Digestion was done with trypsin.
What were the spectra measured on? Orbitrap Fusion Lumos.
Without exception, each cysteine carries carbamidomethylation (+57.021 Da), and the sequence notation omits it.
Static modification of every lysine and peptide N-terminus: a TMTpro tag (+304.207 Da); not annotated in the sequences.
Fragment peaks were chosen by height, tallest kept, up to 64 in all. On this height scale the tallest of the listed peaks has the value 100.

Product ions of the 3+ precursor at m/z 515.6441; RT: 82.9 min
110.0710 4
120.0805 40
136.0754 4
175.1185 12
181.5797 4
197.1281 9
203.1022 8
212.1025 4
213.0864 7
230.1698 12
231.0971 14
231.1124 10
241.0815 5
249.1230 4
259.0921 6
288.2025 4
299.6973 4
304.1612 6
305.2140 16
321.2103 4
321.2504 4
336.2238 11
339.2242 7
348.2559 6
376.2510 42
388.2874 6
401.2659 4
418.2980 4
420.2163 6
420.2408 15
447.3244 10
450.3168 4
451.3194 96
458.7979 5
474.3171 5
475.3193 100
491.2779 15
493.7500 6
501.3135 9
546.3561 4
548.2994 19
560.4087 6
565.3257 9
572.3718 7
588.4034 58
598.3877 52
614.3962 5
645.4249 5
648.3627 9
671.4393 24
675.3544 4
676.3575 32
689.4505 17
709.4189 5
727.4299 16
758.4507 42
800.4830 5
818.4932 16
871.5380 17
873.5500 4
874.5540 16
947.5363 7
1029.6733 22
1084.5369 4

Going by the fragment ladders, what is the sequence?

Neutral mass 1543.910 Da (precursor m/z 515.6441, 3+).

Series: y; read from: C-terminus; start: water plus a proton (19.018):
y1 451.3194: +432.3016 = K(+304.21)
y2 598.3877: +147.0683 = F
y3 727.4299: +129.0422 = E
Step from the last y ion to MH+: 817.49 = an unresolved gap

For the b series, read from the N-terminus and start from a proton (1.007):
b1 376.2510: +375.2437 = A with the terminal +304.21
b2 475.3193: +99.0683 = V
b3 588.4034: +113.0841 = L/I
b4 689.4505: +101.0471 = T
b5 818.4932: +129.0427 = E
b6 947.5363: +129.0431 = E
MH+ - H2O - last b ion: 579.37 = a gap, perhaps F + K(+304.21)

AVITEEFK, calculated mass 1543.911 Da, is the peptide that was matched. The masses do not tell L from I, so that choice is not read from the ladders.

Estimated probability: 0.99
Interpreted peaks:
  120.0805 immonium F
  203.1022 internal TE-CO
  213.0864 internal TE-H2O
  231.0971 internal TE
  241.0815 internal EE-H2O
  259.0921 internal EE
  299.6973 y2^2
  305.2140 cleaved tag
  348.2559 a1
  376.2510 b1
  447.3244 a2
  451.3194 y1
  475.3193 b2
  560.4087 a3
  588.4034 b3
  598.3877 y2
  671.4393 b4-H2O
  689.4505 b4
  709.4189 y3-H2O
  727.4299 y3
  800.4830 b5-H2O
  818.4932 b5
  947.5363 b6